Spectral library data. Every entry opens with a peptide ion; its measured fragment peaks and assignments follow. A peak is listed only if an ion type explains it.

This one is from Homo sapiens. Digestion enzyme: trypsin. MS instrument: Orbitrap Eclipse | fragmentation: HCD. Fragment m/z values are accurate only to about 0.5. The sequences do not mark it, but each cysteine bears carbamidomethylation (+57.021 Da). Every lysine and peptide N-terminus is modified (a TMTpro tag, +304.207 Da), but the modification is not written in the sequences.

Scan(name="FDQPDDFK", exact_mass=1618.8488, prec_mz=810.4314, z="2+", mz_values=np.array([424.5, 451.4, 452.4, 567.4, 598.5, 667.5, 695.5, 696.4, 713.5, 775.5, 801.5, 907.6, 925.6, 926.7, 1022.7, 1035.7, 1036.7, 1053.7, 1141.7, 1168.8, 1169.7]), intensity_values=np.array([6, 24, 21, 100, 64, 15, 69, 10, 30, 7, 7, 34, 59, 7, 41, 7, 28, 27, 10, 21, 7]), annotation=["a1", "y1", "b1", "b2", "y2", "a3", "b3", "b3 isotope", "y3", "b4-17", "prec-18^2+", "b5", "y5", "y5 isotope", "b6", "y6-18", "y6-17", "y6", "a7", "y7", "b7"])
Reliability: 0.99